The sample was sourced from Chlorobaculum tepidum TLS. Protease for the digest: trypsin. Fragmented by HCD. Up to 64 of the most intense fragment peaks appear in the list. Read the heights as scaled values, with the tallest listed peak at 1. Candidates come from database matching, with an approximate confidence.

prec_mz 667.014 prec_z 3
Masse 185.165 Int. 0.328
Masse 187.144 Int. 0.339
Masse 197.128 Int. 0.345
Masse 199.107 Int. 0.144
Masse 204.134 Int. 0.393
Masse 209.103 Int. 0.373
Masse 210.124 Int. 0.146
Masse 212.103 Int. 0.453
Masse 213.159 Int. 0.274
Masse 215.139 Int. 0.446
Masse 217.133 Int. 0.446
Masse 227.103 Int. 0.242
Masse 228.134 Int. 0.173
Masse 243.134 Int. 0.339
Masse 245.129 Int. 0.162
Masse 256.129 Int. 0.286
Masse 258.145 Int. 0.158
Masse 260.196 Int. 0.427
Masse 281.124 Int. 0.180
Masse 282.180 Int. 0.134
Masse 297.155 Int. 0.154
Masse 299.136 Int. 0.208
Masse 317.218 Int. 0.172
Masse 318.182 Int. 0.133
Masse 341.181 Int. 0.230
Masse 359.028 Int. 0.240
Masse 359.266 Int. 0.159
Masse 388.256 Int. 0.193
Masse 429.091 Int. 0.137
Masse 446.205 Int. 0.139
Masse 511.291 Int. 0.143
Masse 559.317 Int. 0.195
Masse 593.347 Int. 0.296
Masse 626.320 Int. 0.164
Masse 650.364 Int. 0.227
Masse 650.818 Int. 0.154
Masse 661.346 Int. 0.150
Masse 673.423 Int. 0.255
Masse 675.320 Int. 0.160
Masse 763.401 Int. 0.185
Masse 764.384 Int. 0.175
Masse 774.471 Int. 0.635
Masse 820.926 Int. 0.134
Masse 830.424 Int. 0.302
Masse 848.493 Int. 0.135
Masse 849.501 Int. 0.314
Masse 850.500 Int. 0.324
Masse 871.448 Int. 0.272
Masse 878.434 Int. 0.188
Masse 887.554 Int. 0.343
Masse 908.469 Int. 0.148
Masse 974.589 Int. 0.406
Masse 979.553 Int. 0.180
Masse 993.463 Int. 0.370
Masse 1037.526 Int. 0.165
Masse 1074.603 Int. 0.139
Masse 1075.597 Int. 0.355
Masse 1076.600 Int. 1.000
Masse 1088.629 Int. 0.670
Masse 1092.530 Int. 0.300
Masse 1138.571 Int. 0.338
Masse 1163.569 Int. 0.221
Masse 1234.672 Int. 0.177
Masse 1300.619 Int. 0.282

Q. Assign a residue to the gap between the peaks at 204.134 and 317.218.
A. Difference 113.084, in line with leucine or isoleucine (L/I) (residue mass 113.084).

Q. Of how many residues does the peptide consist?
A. Number of residues: 20.

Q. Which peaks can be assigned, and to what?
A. 204.134 -> y2, 993.463 -> y10, 1092.530 -> y11, 1300.619 -> y13, 871.448 -> y17++, 341.181 -> b4-H2O, 1163.569 -> y12, 559.317 -> y6, 388.256 -> y4, 878.434 -> y9, 764.384 -> y15++, 317.218 -> y3, 258.145 -> b3, 650.818 -> y13++, 820.926 -> y16++

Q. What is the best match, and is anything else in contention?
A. SGITLVQHAVDDGFGNAIGK (prob. 0.99)